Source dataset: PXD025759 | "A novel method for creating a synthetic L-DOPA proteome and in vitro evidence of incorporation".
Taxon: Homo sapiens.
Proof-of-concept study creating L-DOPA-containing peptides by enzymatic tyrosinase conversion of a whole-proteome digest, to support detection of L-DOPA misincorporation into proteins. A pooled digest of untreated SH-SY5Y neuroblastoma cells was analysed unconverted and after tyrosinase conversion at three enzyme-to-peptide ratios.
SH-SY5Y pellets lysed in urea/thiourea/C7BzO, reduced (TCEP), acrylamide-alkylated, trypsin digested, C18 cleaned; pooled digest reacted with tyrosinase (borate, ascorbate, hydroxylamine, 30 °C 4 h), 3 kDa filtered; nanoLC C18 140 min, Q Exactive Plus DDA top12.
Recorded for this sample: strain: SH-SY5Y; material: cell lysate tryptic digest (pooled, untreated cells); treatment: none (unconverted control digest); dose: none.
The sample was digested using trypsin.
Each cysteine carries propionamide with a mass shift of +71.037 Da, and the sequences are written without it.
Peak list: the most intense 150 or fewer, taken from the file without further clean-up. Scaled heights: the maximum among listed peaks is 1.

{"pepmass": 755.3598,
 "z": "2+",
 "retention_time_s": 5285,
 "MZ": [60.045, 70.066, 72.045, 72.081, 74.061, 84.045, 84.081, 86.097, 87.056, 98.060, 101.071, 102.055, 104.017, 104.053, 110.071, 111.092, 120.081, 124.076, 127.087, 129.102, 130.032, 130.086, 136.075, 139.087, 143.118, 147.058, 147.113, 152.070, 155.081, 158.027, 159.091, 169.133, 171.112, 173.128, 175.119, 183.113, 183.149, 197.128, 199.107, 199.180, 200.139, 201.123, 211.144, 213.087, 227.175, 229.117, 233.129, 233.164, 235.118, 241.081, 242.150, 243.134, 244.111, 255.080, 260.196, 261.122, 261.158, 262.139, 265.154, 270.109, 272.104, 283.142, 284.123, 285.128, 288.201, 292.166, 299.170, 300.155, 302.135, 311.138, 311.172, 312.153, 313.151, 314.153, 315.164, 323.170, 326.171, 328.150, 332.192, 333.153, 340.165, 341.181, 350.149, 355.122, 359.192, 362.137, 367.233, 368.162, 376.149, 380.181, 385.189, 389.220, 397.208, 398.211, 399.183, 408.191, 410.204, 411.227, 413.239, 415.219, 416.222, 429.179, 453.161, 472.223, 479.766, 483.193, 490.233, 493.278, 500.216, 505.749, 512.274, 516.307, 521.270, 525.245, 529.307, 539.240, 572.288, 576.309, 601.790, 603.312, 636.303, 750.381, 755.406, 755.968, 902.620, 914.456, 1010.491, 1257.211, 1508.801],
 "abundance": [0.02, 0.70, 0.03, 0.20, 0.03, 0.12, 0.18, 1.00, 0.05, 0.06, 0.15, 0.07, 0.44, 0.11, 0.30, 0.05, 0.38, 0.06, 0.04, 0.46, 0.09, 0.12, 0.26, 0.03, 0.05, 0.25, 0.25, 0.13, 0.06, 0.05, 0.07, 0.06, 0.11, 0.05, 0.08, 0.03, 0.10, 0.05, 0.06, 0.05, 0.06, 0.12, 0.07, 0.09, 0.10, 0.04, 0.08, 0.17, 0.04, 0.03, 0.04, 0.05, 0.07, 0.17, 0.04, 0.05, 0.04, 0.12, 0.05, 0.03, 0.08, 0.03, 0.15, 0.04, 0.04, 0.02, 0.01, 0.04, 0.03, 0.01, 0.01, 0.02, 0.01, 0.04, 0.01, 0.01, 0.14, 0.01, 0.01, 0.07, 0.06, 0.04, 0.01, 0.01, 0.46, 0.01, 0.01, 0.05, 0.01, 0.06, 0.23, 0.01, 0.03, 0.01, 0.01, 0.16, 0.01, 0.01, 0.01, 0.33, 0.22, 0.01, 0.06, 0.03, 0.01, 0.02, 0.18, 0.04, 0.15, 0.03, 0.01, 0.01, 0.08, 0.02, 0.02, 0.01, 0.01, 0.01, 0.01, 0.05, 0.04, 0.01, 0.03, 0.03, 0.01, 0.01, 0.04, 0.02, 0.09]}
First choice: CPLDPYFIMPDK - 99%
PTMs: only the fixed ones; Elemental formula: C70H104N14O19S2; Mass error: +0.5 ppm; Cleavages seen: 9 of 11; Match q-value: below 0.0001; From protein: DNA replication licensing factor MCM5 (MCM5, P33992); Residues: 207-218; Taxon: Homo sapiens; Observed mass: 1508.705 Da; Order taken from the database: C1-P2, P5-Y6
Ion assignments:
- 70.066: immonium P
- 84.081: immonium K-NH3
- 86.097: immonium L/I
- 104.053: immonium M
- 120.081: immonium F
- 129.102: y(1)-H2O
- 130.086: y(1)-NH3
- 136.075: immonium Y
- 147.058: a(1)
- 147.113: y(1)
- 183.149: int(PL-CO)
- 201.123: int(LD-CO)
- 211.144: int(PL)
- 213.087: int(DP)
- 229.117: int(LD)
- 233.129: int(PY-CO)
- 233.164: int(FI-CO)
- 244.111: a(2)
- 261.122: int(PY)
- 261.158: int(FI)
- 262.139: y(2)
- 272.104: b(2)
- 283.142: int(YF-CO)
- 311.138: int(YF)
- 326.171: int(PLD)
- 341.181: y(3)-H2O
- 359.192: y(3)
- 376.149: int(DPY)
- 385.189: b(3)
- 408.191: int(PYF)
- 472.223: y(4)-H2O
- 490.233: y(4)
- 500.216: b(4)
- 505.749: y(8)++
- 521.270: int(PYFI)
- 603.312: y(5)
- 750.381: y(6)
- 1010.491: y(8)